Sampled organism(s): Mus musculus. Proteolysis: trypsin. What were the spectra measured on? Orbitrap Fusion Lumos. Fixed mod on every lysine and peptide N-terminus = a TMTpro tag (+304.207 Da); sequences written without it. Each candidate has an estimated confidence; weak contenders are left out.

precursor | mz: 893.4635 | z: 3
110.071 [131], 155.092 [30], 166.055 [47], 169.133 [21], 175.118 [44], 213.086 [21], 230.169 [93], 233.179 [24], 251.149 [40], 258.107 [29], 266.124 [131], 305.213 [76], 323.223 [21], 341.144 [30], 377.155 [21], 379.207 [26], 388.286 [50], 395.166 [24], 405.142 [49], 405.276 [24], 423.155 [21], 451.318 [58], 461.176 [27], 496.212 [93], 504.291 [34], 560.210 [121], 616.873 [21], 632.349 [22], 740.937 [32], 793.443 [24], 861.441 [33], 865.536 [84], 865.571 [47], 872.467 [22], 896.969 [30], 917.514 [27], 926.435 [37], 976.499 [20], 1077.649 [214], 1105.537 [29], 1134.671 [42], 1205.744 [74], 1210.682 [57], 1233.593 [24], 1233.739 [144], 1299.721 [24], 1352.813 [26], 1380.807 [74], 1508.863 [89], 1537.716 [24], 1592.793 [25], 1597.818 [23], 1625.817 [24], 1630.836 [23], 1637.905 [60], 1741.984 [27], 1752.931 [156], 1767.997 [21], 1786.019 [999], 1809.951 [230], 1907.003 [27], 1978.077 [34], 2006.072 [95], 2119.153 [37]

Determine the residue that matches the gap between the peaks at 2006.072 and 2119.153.
Here the gap is 113.081, a match for leucine or isoleucine (L/I) with its residue mass of 113.084.

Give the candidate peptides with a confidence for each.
{"QKPDGVFQEDGPVIHQEM[Oxidation]": "99%"}

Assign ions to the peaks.
166.055 y1; 423.155 y3; 560.210 y4; 926.435 y8; 865.571 b2; 1077.649 b4; 1134.671 b5; 1233.739 b6; 1380.807 b7; 1508.863 b8; 1637.905 b9; 1752.931 b10; 1809.951 b11; 1907.003 b12; 2006.072 b13; 2119.153 b14; 405.142 y3-H2O; 496.212 y4-CH4SO; 1537.716 y14-CH4SO; 896.969 b11-NH3++; 405.276 a1; 1205.744 a6; 1352.813 a7; 1978.077 a13; 377.155 int HQE-H2O; 379.207 int IHQ; 395.166 int HQE; 110.071 immonium H; 305.213 tag ion

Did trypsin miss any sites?
Missed cleavages: none.

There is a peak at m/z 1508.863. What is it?
The signal at m/z 1508.863 corresponds to b8, namely the first 8 residues (QKPDGVFQ), charge 1+.